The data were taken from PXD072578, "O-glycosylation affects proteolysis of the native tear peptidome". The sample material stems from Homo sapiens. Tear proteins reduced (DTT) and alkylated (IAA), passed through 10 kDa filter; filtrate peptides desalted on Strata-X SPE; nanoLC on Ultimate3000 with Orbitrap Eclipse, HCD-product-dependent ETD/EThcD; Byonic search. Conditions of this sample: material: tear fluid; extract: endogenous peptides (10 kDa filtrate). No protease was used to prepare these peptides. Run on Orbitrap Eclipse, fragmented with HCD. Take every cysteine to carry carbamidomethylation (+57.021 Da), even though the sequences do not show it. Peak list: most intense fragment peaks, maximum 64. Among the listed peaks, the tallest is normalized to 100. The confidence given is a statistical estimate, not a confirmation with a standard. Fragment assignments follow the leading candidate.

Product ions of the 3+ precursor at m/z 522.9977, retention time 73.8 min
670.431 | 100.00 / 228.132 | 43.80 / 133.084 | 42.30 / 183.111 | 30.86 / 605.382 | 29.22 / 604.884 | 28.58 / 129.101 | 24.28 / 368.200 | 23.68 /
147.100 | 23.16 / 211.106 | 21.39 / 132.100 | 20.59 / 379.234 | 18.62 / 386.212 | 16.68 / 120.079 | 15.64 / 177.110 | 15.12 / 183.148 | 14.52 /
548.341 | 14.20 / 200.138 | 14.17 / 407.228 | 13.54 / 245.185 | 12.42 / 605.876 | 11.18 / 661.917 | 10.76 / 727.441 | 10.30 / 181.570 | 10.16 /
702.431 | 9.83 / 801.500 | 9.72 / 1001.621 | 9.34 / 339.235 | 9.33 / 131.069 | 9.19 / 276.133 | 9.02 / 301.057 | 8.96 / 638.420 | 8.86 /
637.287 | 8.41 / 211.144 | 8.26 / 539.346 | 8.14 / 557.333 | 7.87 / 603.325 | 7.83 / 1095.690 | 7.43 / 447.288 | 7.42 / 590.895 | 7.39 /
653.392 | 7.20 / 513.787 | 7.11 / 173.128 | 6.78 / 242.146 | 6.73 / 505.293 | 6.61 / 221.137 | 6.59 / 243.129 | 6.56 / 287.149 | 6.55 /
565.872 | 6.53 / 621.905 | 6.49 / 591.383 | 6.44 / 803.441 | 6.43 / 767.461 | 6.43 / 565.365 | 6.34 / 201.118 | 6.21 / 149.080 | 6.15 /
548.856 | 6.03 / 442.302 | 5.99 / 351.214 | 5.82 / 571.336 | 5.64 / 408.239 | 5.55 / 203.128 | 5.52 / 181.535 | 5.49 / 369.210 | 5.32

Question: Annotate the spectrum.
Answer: 132.100 -> y1; 245.185 -> y2; 702.431 -> y6; 801.500 -> y7; 1001.621 -> y9; 565.365 -> y10++; 621.905 -> y11++; 670.431 -> y12++; 447.288 -> y12+++; 727.441 -> y13++; 228.132 -> b2; 653.392 -> b6; 661.917 -> b12++; 211.106 -> b2-NH3; 200.138 -> a2; 339.235 -> internal-PLK; 442.302 -> internal-LKSI; 638.420 -> internal-PLKSIV; 565.872 -> y10++ iso1

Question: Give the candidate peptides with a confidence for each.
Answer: LNPLKSIVEKSILL (confidence 0.99)